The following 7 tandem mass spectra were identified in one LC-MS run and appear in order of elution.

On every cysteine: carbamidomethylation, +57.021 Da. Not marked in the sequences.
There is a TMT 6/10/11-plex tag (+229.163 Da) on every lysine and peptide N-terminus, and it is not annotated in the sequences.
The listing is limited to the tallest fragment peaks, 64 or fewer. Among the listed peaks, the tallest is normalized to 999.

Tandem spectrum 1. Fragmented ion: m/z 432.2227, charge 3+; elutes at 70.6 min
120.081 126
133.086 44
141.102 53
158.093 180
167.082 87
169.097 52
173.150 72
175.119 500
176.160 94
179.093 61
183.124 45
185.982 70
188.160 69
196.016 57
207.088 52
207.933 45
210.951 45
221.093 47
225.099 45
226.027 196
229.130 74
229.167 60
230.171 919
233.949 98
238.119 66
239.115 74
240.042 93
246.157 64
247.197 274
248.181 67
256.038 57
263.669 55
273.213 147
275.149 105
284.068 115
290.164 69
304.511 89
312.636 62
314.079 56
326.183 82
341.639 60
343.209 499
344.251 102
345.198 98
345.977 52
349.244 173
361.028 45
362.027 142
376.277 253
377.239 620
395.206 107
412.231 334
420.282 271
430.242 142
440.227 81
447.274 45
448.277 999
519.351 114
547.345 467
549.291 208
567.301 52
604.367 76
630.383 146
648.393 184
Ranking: {"FAVTHS(+79.97)PAR": "good, 95%"}
Calculated monoisotopic mass: 1293.6434 Da
Precursor mass error: +2.2 ppm
Bond coverage: 7 of 8
Source protein: Phospholipase D2 (Pld2, P97813)
Ions assigned: immonium F = 120.081, internal PA-CO = 141.102, y1-NH3 = 158.093, internal PA = 169.097, y1 = 175.119, y2-NH3 = 229.130, whole tag = 230.171, internal TH = 239.115, y2 = 246.157, y5-H3PO4++ = 275.149, y3-NH3 = 326.183, y3 = 343.209, a1 = 349.244, b1 = 377.239, y4-H3PO4 = 412.231, a2 = 420.282, b2 = 448.277, a3 = 519.351, b3 = 547.345, y5-H3PO4 = 549.291, b4-H2O = 630.383, b4 = 648.393

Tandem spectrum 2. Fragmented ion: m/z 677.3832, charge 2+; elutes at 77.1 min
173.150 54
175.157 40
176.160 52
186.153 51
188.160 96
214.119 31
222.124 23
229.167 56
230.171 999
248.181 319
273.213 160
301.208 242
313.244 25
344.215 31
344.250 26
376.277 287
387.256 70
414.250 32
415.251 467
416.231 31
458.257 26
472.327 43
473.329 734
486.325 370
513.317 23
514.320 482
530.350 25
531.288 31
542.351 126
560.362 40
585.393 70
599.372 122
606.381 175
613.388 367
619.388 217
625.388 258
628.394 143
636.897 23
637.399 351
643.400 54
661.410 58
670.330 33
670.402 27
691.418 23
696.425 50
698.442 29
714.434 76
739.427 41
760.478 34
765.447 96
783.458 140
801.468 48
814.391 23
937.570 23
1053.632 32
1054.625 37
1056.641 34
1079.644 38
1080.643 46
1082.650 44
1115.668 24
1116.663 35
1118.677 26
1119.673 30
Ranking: {"ANVVTS(+79.97)PK": "good, 95%"}
Calculated monoisotopic mass: 1352.7471 Da
Precursor mass error: +3.5 ppm
Bond coverage: 7 of 7
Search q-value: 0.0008
Ions assigned: internal NV = 214.119, whole tag = 230.171, a1 = 273.213, b1 = 301.208, y1 = 376.277, a2 = 387.256, b2 = 415.251, y2 = 473.329, a3 = 486.325, b3 = 514.320, y3-H3PO4 = 542.351, a4 = 585.393, b4 = 613.388, p-H3PO4++ = 628.394, y4-H3PO4 = 643.400, b5-H2O = 696.425, b5 = 714.434, b6-H3PO4 = 783.458

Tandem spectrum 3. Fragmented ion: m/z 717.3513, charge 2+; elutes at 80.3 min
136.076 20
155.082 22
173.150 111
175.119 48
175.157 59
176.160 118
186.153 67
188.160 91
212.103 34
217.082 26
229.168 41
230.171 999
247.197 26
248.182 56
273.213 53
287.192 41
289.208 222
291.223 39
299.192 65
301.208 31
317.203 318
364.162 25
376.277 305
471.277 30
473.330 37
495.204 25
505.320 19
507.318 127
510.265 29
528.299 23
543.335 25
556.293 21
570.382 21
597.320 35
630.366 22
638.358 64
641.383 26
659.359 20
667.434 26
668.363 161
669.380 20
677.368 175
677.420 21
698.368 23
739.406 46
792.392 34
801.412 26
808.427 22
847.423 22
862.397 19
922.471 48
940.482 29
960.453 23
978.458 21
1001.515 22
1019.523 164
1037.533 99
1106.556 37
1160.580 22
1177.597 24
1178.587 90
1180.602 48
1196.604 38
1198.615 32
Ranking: {"SPGGS(+79.97)TMMK": "firm, 98%"}
Calculated monoisotopic mass: 1432.6861 Da
Precursor mass error: +1.3 ppm
Bond coverage: 7 of 8
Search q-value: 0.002
Source protein: Paralemmin-1 (Palm, Q9Z0P4)
Ions assigned: internal PGG = 212.103, whole tag = 230.171, a1 = 289.208, b1 = 317.203, y1 = 376.277, b3 = 471.277, y2 = 507.318, y8-H3PO4++ = 510.265, b4 = 528.299, b5-H3PO4 = 597.320, y3 = 638.358, p-H3PO4++ = 668.363, b6-H3PO4 = 698.368, y4 = 739.406, y5-H3PO4 = 808.427, y7-H3PO4 = 922.471, b8-H3PO4 = 960.453, y8-H3PO4 = 1019.523

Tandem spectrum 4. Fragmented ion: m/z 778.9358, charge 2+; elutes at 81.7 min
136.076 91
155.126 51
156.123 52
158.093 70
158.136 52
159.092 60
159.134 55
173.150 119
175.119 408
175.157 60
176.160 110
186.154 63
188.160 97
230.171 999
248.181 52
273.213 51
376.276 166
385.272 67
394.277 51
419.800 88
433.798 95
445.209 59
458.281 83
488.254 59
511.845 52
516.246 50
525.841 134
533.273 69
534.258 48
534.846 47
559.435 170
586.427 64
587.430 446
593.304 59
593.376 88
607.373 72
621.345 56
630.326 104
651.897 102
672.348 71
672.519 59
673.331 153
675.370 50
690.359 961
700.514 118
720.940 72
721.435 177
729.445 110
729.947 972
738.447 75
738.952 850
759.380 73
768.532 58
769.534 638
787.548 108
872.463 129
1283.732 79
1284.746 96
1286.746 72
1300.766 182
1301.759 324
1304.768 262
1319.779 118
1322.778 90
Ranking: {"KIS(+79.97)PPSYAR": "firm, 99%"}
Calculated monoisotopic mass: 1555.8529 Da
Precursor mass error: +2.6 ppm
Bond coverage: 5 of 8
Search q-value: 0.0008
Source protein: CLK4-associating serine/arginine rich protein (Clasrp, Q8CFC7)
Ions assigned: immonium Y = 136.076, y1-NH3 = 158.093, y1 = 175.119, whole tag = 230.171, b4-H3PO4++ = 433.798, internal PPSY = 445.209, internal PPSYA = 516.246, b6-H3PO4++ = 525.841, a1 = 559.435, b1 = 587.430, y5 = 593.304, b7-H3PO4++ = 607.373, y6-H2O = 672.348, a2 = 672.519, y6-NH3 = 673.331, y6 = 690.359, b2 = 700.514, p-H3PO4++ = 729.947, y7-H3PO4 = 759.380, b3-H3PO4 = 769.534, y8-H3PO4 = 872.463

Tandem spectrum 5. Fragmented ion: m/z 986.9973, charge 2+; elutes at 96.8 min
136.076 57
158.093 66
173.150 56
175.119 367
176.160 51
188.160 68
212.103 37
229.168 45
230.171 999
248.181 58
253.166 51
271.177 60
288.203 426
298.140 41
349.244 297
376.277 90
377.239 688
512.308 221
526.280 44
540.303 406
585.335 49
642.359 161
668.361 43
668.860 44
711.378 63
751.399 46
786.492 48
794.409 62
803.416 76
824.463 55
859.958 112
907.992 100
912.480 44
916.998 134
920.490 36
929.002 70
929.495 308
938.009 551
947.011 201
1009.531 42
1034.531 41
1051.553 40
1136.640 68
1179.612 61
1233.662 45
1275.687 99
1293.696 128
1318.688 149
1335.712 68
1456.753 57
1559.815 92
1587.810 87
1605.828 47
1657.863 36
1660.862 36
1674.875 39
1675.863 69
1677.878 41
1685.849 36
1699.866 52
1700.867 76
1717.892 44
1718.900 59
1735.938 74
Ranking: {"FYPNSGRLS(+79.97)GPAELR": "firm, 99%"}
Calculated monoisotopic mass: 1971.9771 Da
Precursor mass error: +1.5 ppm
Bond coverage: 8 of 14
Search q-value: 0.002
Source protein: Melanoma inhibitory activity protein 2 (Mia2, Q91ZV0)
Ions assigned: immonium Y = 136.076, y1-NH3 = 158.093, y1 = 175.119, internal PN = 212.103, whole tag = 230.171, y2-NH3 = 271.177, y2 = 288.203, internal PAE = 298.140, a1 = 349.244, b1 = 377.239, a2 = 512.308, b7++ = 526.280, b2 = 540.303, y5 = 585.335, y6 = 642.359, y13-H3PO4++ = 668.361, y13-H3PO4++ M+1 = 668.860, y7-H3PO4 = 711.378, b4 = 751.399, b13-H3PO4++ = 794.409, y8-H3PO4 = 824.463, p-H3PO4++ = 938.009, b7-NH3 = 1034.531, b7 = 1051.553, b9-H3PO4 = 1233.662, y13-H3PO4 = 1335.712, b13-H3PO4 = 1587.810

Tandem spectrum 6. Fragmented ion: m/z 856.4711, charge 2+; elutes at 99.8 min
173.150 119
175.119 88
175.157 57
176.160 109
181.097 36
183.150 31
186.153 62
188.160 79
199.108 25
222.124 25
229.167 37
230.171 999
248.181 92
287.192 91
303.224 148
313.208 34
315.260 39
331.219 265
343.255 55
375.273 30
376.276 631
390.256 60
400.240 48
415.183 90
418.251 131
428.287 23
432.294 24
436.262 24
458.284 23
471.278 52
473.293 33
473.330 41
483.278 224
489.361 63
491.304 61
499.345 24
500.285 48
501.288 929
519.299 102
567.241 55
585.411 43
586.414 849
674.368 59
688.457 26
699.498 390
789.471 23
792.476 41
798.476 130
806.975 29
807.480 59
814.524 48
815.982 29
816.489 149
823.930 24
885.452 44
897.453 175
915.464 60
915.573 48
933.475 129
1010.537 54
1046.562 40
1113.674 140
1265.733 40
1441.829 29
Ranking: {"TST(+79.97)PTTDLPIK": "good, 95%"}
Calculated monoisotopic mass: 1710.9211 Da
Precursor mass error: +3.8 ppm
Bond coverage: 9 of 10
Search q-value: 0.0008
Source protein: DNA-binding protein SATB2 (Satb2, Q8VI24)
Ions assigned: internal PT-H2O = 181.097, internal PT = 199.108, whole tag = 230.171, a1 = 303.224, b1 = 331.219, y1 = 376.276, a2 = 390.256, b2-H2O = 400.240, internal PTTD = 415.183, b2 = 418.251, y2 = 489.361, b3-H3PO4 = 501.288, y3 = 586.414, y4 = 699.498, p-H3PO4++ = 807.480, y5 = 814.524, b7-H3PO4 = 915.464, y6 = 915.573, y8 = 1113.674

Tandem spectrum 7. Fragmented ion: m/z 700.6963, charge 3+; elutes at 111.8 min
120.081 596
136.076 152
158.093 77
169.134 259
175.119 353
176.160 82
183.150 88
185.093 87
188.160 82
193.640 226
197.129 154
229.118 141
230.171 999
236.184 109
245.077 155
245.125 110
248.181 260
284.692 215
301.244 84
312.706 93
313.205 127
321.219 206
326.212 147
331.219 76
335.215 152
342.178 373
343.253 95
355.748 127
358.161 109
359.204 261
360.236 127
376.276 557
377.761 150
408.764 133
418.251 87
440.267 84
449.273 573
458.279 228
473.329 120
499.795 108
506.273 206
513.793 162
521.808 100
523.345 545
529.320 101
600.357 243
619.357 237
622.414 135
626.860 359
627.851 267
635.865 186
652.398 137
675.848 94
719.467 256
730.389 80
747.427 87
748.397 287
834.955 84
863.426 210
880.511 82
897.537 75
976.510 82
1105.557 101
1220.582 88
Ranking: {"RLS(+79.97)TIDELDELFPSR": "good, 85%", "RLST(+79.97)IDELDELFPSR": "speculative, 5%"}
Calculated monoisotopic mass: 2099.0503 Da
Precursor mass error: +8.0 ppm
Bond coverage: 10 of 14
Source protein: SLIT and NTRK-like protein 4 (Slitrk4, Q810B8)
Ions assigned, assuming the first: immonium F = 120.081, y1-NH3 = 158.093, y1 = 175.119, b1++ = 193.640, whole tag = 230.171, y2-NH3 = 245.125, b3-H3PO4++ = 284.692, b4-H3PO4++ = 335.215, y3-NH3 = 342.178, internal IDE = 358.161, y3 = 359.204, b6-H3PO4++ = 449.273, y4 = 506.273, b7-H3PO4++ = 513.793, y5 = 619.357, b9-H3PO4++ = 627.851, y6-H2O = 730.389, y6 = 748.397, y7 = 863.426, b6-H3PO4 = 897.537, y8 = 976.510, y9 = 1105.557, y10 = 1220.582

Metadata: Species of origin: Mus musculus. The study asks which phosphorylation sites in mouse cortical neurons depend on the kinase SLK. Cultured neurons were transduced with control or shRNA against Slk lentivirus (5 replicates each), TMT10plex-labelled, combined, phospho-enriched and fractionated, so each run holds all conditions mixed. Neurons lysed in SDS buffer with phosphatase inhibitors, lyophilized, trypsin digested, TMT10plex labelled, pooled, phosphopeptide enriched, fractionated by hydrophilic ion chromatography, analysed by nano LC-MS/MS on a Q Exactive. Conditions of this sample: material: cultured cortical neurons; time: 14-15 days in vitro; medium: Basal Medium Eagle with B-27, FBS, glucose, L-glutamine; extract: phosphopeptide enrichment; mixed conditions: control vector (channels 126-128C) and Slk knockdown shRNA (channels 129N-131). Digestion protease: trypsin. For these measurements the instrument was Q Exactive and fragmentation was done by HCD.